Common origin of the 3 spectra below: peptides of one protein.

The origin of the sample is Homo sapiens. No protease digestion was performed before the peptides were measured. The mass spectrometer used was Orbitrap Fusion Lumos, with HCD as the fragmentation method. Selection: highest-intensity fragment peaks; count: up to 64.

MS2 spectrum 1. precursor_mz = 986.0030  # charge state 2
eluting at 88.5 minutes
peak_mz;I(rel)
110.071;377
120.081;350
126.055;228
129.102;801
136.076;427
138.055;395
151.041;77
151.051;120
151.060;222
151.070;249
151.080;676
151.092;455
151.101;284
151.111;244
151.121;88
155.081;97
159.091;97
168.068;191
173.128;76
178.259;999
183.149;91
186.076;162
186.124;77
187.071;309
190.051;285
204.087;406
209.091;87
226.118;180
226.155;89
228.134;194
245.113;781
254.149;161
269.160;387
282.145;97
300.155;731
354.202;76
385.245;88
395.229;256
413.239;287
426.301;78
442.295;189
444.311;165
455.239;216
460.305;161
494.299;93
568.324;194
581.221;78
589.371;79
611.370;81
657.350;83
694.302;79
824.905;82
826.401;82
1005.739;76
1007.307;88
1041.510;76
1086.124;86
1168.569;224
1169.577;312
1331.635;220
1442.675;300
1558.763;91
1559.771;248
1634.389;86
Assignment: EGLIVQYSNDNGILWHL
Posterior probability: 99%
Marked peaks: 269.160 (y2 +HL) | 455.239 (y3 +W) | 568.324 (y4 +L) | 1168.569 (y10) | 1331.635 (y11 +Y) | 1558.763 (y13 +VQ) | 187.071 (b2 +EG) | 300.155 (b3 +L) | 413.239 (b4 +I) | 1442.675 (y12-NH3) | 282.145 (b3-H2O) | 395.229 (b4-H2O) | 494.299 (b5-H2O) | 385.245 (a4) | 110.071 (imm(H)) | 136.076 (imm(Y)) | 159.091 (imm(W)) | 1169.577 (y10+i)

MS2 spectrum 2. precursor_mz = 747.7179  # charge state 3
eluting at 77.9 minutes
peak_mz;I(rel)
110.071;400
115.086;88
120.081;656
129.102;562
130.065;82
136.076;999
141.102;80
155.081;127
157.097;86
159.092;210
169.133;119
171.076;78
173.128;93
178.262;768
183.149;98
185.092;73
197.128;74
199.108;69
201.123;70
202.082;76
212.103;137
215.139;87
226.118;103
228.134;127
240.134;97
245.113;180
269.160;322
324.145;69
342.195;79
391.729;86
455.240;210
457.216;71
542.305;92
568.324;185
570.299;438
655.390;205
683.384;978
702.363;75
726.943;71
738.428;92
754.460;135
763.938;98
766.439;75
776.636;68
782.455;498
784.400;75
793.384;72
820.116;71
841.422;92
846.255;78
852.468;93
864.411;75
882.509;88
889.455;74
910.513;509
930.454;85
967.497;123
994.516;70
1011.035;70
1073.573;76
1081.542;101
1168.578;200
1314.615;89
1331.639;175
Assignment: RNEGLIVQYSNDNGILWHL
Posterior probability: 99%
Marked peaks: 269.160 (y2 +HL) | 455.240 (y3 +W) | 568.324 (y4 +L) | 738.428 (y6 +GI) | 852.468 (y7 +N) | 967.497 (y8 +D) | 1081.542 (y9 +N) | 1168.578 (y10 +S) | 1331.639 (y11 +Y) | 457.216 (b4) | 570.299 (b5 +L) | 683.384 (b6 +I) | 342.195 (b6²⁺) | 782.455 (b7 +V) | 391.729 (b7²⁺) | 910.513 (b8 +Q) | 1073.573 (b9 +Y) | 1314.615 (y11-NH3) | 542.305 (a5) | 655.390 (a6) | 754.460 (a7) | 882.509 (a8) | 202.082 (SN internal) | 228.134 (VQ internal) | 324.145 (WH internal) | 110.071 (imm(H)) | 136.076 (imm(Y)) | 159.092 (imm(W))

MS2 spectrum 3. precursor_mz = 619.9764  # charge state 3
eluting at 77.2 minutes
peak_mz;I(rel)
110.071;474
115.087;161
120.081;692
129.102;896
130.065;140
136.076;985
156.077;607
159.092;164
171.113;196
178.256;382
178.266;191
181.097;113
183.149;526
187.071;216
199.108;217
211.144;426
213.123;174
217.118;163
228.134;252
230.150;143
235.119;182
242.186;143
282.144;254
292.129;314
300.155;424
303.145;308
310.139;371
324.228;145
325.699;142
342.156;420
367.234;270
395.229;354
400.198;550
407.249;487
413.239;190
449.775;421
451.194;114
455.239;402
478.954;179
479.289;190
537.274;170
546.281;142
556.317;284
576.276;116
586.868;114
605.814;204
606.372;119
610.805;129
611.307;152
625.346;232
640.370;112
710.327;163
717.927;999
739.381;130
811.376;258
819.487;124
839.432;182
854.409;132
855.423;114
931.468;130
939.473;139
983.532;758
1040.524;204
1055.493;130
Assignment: EGLIVQYSNDNGILWH
Posterior probability: 99%
Marked peaks: 156.077 (y1 +H) | 342.156 (y2 +W) | 455.239 (y3 +L) | 625.346 (y5 +GI) | 739.381 (y6 +N) | 854.409 (y7 +D) | 1055.493 (y9 +SN) | 187.071 (b2 +EG) | 300.155 (b3 +L) | 413.239 (b4 +I) | 640.370 (b6 +VQ) | 282.144 (b3-H2O) | 395.229 (b4-H2O) | 110.071 (imm(H)) | 136.076 (imm(Y)) | 159.092 (imm(W))

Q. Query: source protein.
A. Reelin (RELN, P78509).